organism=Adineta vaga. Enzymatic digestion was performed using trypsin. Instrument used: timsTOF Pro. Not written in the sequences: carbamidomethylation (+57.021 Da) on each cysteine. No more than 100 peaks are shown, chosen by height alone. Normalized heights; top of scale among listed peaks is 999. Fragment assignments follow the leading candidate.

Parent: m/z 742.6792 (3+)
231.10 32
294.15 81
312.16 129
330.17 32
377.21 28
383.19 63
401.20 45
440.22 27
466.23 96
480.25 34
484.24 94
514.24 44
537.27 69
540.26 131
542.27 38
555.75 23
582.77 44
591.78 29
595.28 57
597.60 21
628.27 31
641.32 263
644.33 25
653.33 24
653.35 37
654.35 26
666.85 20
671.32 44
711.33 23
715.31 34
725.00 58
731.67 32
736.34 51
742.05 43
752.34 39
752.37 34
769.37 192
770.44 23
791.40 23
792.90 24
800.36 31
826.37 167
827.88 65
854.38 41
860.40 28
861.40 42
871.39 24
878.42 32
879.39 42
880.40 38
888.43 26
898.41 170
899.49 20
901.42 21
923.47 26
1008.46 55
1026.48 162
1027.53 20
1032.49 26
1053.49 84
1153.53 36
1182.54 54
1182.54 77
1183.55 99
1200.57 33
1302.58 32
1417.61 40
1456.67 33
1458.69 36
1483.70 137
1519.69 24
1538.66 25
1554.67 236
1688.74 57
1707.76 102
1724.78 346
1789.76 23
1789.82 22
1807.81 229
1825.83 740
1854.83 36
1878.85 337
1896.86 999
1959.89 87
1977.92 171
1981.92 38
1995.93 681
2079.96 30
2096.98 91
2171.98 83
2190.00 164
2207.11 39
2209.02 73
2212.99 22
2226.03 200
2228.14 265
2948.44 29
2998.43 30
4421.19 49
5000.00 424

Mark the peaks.
- 377.21: y3 +TEK
- 540.26: y4 +Y
- 641.32: y5 +T
- 769.37: y6 +Q
- 898.41: y7 +E
- 1026.48: y8 +Q
- 1302.58: y10 +FE
- 1417.61: y11 +D
- 1554.67: y12 +H
- 1724.78: y14 +AV
- 1825.83: y15 +T
- 1896.86: y16 +A
- 1995.93: y17 +V
- 2096.98: y18 +T
- 231.10: b2 +ET
- 330.17: b3 +V
- 401.20: b4 +A
- 1008.46: y8-H2O
- 1707.76: y14-NH3
- 854.38: y14-NH3^2+
- 1807.81: y15-H2O
- 1878.85: y16-H2O
- 1977.92: y17-H2O
- 2079.96: y18-NH3
- 312.16: b3-H2O
- 383.19: b4-H2O
- 484.24: b5-H2O
- 791.40: b8-H2O
- 1053.49: b10-H2O
- 1182.54: b11-H2O
- 591.78: b11-H2O^2+
- 2226.03: precursor

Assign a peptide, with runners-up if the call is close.
1. ETVATAVHDFEQEQTYTEK, 0.99

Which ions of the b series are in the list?
b2, b3 and b4.

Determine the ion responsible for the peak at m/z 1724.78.
The m/z 1724.78 peak is y14, meaning the last 14 residues (AVHDFEQEQTYTEK), charge 1+.